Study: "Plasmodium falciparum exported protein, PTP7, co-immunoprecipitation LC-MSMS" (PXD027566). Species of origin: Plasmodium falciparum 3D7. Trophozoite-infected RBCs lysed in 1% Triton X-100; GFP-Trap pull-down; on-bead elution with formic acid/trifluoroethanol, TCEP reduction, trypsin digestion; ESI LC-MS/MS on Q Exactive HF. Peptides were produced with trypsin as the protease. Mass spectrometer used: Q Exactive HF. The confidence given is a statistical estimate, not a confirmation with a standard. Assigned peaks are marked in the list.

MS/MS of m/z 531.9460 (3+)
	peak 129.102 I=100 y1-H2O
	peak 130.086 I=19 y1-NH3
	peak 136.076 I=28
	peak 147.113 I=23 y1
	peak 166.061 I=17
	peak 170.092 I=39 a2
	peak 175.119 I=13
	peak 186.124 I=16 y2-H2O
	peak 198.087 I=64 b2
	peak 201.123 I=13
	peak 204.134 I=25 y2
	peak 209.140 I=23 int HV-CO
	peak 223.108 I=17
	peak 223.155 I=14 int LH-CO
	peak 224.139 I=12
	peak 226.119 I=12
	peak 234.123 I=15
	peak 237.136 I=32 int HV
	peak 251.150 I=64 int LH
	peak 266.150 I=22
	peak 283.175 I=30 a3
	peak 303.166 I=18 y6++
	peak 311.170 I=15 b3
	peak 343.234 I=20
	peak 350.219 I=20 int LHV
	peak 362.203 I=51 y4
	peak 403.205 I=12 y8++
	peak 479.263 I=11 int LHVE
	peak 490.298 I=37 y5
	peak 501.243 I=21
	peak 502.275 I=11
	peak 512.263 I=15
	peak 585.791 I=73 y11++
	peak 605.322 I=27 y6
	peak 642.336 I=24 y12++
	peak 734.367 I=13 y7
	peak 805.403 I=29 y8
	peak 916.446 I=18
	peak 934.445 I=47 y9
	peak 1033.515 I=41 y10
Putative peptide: [Delta:H(2)C(2)]-NGILHVEAEDKGTGK
Estimated confidence: very likely
Alternatives: none close
Calculated monoisotopic mass: 1592.8158 Da | Explained intensity: 79% | Bond coverage: 12 of 14 | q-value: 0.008 | Observed mass: 1592.816 Da